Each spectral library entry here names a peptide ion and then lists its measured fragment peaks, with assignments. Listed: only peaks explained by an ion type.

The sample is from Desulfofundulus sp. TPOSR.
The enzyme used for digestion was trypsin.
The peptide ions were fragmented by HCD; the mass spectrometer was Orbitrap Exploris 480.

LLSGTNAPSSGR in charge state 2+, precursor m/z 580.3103
> 933.443 1000 y10
> 503.259 536 y5
> 199.181 505 a2
> 846.410 265 y9
> 688.341 245 y7
> 227.177 225 b2
> 574.298 177 y6
> 789.390 103 y8
> 915.436 91 y10-H2O
> 458.218 84 y10-H2O++
> 1046.524 74 y11
> 406.208 53 y4
> 571.302 44 p-H2O++
> 314.210 37 b3
> 514.764 35 y11-H2O++
> 486.234 32 y5-NH3
> 671.317 31 y7-NH3
> 246.109 26 internal SGT
> 175.119 22 y1
> 639.344 22 b7-H2O
> 201.124 21 internal LS
> 216.100 17 internal TN
> 657.368 16 b7
> 359.194 16 internal LSGT
> 523.769 15 y11++
> 232.139 15 y2
Estimated confidence: confident, 99%

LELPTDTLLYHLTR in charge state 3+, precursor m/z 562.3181
> 243.135 1000 b2
> 215.140 572 a2
> 665.367 555 y11++
> 689.376 398 y5
> 443.911 333 y11+++
> 526.310 321 y4
> 802.461 320 y6
> 616.837 184 y10++
> 915.546 169 y7
> 1131.627 165 y9
> 175.120 145 y1
> 136.076 134 immonium Y
> 1232.683 129 y10
> 389.249 112 y3
> 721.905 110 y12++
> 1016.578 107 y8
> 314.137 107 internal PTD
> 656.360 97 y11-H2O++
> 356.221 82 b3
Estimated confidence: confident, 99%

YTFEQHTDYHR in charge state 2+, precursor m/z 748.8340
> 828.377 1000 y6
> 691.318 734 y5
> 616.778 636 y9++
> 175.120 590 y1
> 475.243 585 y3
> 956.435 523 y7
> 667.302 508 y10++
> 740.325 500 p-NH3++
> 739.828 405 p-H2O++
> 1085.479 377 y8
> 1232.550 369 y9
> 120.081 364 immonium F
> 237.124 361 a2
> 394.176 286 b3-H2O
> 265.119 279 b2
> 590.270 270 y4
> 136.076 254 immonium Y
> 247.108 200 b2-H2O
> 470.211 198 y7-NH3++
> 608.265 179 y9-NH3++
> 939.417 177 y7-NH3
> 312.179 174 y2
> 543.241 172 y8++
> 541.230 166 b4
> 534.237 158 y8-H2O++
> 1022.419 154 b8
> 249.126 146 internal TF
> 469.714 143 y7-H2O++
> 277.119 141 internal FE
> 414.693 137 y6++
> 658.301 131 y10-H2O++
> 806.350 130 b6
> 607.773 119 y9-H2O++
> 1322.543 97 b10
> 810.363 95 y6-H2O
> 405.176 90 internal FEQ
> 110.071 88 immonium H
> 513.233 83 a4
> 669.287 79 b5
> 811.351 78 y6-NH3
> 478.722 78 y7++
> 221.129 69 internal TF-CO
> 938.420 68 y7-H2O
> 378.167 66 internal TFE
> 1068.455 61 y8-NH3
> 405.685 52 y6-H2O++
> 788.331 51 b6-H2O
Estimated confidence: confident, 99%

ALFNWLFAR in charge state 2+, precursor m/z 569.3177
> 120.081 1000 immonium F
> 157.135 973 a2
> 953.501 965 y7
> 806.433 705 y6
> 506.309 679 y4
> 393.228 553 y3
> 175.119 435 y1
> 185.128 413 b2
> 692.391 355 y5
Estimated confidence: confident, 99%